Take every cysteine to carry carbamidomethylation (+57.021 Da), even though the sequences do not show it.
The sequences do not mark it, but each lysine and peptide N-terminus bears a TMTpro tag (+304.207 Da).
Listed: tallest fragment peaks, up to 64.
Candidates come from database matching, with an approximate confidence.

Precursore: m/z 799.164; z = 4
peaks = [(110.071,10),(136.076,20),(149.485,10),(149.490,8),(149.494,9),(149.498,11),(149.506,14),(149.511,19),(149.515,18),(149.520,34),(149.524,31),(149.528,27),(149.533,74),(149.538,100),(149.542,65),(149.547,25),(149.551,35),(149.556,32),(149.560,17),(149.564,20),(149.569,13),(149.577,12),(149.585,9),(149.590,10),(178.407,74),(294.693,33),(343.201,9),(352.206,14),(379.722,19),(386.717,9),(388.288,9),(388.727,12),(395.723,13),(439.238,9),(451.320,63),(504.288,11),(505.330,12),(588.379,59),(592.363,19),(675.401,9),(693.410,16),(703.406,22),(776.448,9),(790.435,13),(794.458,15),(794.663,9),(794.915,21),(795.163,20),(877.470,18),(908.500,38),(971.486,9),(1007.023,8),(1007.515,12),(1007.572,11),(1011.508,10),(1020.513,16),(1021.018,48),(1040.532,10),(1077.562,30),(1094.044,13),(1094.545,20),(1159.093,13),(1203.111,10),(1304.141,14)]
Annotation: y1 (451.32); y2 (588.38); y2^2 (294.69); y3 (703.41); y3^2 (352.21); y4 (790.44); y4^2 (395.72); y5 (877.47); y5^2 (439.24); y6 (1040.53); y15^2 (1020.51); y16^2 (1094.04); b2 (505.33); b3 (592.36); b4 (693.41); b5 (794.46); b6 (908.50); b7 (1007.57); b15^2 (971.49); b16^2 (1021.02); b17^2 (1077.56); b18^2 (1159.09); y4-H2O^2 (386.72); y15-H2O^2 (1011.51); b4-H2O (675.40); b5-H2O (776.45); precursor-H2O^4 (794.66); precursor-NH3^4 (794.92); imm H (110.07); imm Y (136.08); precursor-NH3^4 13C (795.16); y16^2 13C (1094.55)
Suggested sequence: SLSTTNVFACSDRPTVIYSSN(+0.98)HK
Est. probability: 0.99
Chemical formula: C126[13C]14H223N33[15N]4O45S | Theoretical neutral mass: 3192.6371 Da | Share of listed intensity explained: 45% | Protein's organism: Homo sapiens | Order not shown by the fragments: S1-L2, A9-T15

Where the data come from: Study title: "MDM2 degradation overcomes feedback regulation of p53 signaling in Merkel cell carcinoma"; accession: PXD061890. The sample originates from Homo sapiens. Peptides were generated by digestion with trypsin. The spectra come from Orbitrap Fusion Lumos, and fragmentation was by HCD.